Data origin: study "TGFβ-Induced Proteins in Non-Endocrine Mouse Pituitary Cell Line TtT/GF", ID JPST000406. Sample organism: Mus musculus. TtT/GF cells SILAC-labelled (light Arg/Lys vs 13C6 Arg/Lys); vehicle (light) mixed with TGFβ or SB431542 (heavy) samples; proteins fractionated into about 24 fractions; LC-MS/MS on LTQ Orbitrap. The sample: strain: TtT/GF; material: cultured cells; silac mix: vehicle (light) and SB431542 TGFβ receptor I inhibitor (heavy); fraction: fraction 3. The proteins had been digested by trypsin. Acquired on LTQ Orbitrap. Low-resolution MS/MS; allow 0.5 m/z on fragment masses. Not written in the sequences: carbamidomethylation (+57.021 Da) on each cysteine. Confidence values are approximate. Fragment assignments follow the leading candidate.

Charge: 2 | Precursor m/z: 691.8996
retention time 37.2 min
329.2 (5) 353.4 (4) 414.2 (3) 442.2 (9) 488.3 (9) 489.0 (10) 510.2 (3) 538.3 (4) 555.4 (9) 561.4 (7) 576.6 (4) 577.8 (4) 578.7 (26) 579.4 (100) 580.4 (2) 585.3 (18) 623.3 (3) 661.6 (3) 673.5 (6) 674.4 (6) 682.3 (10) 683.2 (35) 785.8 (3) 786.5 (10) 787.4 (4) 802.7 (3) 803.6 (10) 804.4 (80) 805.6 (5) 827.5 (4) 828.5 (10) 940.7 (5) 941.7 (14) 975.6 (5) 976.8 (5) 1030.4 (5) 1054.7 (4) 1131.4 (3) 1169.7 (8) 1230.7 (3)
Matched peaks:
353.4  y3 +TVK(+6.02)
579.4  y5 +PE
828.5  y7 +K(+6.02)D
941.7  y8 +L
1054.7  y9 +I
1169.7  y10 +D
585.3  y10++
329.2  b3 +NVD
442.2  b4 +I
555.4  b5 +L
804.4  b7 +K(+6.02)D
1230.7  b11
561.4  y5-H2O
538.3  b5-NH3
786.5  b7-H2O
414.2  a4
683.2  prec-H2O++
580.4  y5 iso1
805.6  b7 iso1
Interpretation: NVDILK(+6.02)DPETVK(+6.02)
Probability: 99%
Modified residues: a heavy SILAC label on K6 and a heavy SILAC label on K12; Formula: C48[13C]12H103N15O21; Error: -0.7 ppm; Matched intensity: 72%; Bonds covered: 7 of 11; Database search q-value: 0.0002; Taxon: Mus musculus; Order taken from the database: N1-V2, K6-D7, P8-E9, T10-V11